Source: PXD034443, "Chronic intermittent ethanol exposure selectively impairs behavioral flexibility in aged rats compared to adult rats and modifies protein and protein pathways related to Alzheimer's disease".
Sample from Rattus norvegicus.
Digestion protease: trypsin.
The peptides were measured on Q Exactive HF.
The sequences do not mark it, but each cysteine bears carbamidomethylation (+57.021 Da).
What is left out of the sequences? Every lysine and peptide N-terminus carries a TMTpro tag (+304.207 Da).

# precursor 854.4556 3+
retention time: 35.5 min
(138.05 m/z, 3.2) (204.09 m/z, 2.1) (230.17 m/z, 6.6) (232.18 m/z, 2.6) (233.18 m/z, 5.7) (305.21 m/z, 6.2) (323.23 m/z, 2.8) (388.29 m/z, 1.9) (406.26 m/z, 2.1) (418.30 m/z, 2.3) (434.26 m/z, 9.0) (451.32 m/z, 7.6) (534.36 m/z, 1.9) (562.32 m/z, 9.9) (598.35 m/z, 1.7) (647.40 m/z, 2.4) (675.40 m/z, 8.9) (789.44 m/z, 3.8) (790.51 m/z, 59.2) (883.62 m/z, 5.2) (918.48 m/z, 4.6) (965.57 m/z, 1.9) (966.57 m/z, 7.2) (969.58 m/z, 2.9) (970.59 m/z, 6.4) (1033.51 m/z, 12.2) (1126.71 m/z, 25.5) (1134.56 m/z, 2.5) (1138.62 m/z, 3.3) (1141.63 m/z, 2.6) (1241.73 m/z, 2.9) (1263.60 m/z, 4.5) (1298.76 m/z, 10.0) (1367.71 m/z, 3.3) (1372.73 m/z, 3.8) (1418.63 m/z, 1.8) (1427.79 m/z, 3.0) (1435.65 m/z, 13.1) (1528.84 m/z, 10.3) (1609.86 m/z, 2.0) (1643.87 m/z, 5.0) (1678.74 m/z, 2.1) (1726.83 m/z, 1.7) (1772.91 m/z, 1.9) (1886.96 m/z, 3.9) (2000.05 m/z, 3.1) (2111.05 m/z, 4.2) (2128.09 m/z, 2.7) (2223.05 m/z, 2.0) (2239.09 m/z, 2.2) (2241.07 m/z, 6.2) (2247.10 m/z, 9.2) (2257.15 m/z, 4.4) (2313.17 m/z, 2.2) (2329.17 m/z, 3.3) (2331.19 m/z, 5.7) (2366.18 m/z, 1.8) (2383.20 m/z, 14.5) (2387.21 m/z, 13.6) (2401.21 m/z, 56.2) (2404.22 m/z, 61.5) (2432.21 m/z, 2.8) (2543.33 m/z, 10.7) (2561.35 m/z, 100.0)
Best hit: EQINEDTEGDGGEKK
P(correct): 99%
Modified residues: only the fixed ones
Chemical formula: C89[13C]21H180N22[15N]6O40
Error: +0.4 ppm
Matched intensity: 46%
Backbone bonds with an ion: 12 of 14
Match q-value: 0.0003
Precursor neutral mass: 2560.345 Da
Residues whose order the peaks leave open: G11-E13
Marked peaks:
intact tag: 305.21
a1: 406.26
b1: 434.26
y1: 451.32
b2: 562.32
a3: 647.40
b3: 675.40
b4: 789.44
y2: 883.62
b5: 918.48
b6: 1033.51
y5: 1126.71
b7: 1134.56
y6: 1241.73
b8: 1263.60
y7: 1298.76
b10-NH3: 1418.63
y8: 1427.79
b10: 1435.65
y9: 1528.84
y10: 1643.87
b13: 1678.74
y11: 1772.91
y12: 1886.96
y13: 2000.05
b14: 2111.05
y14: 2128.09
p: 2561.35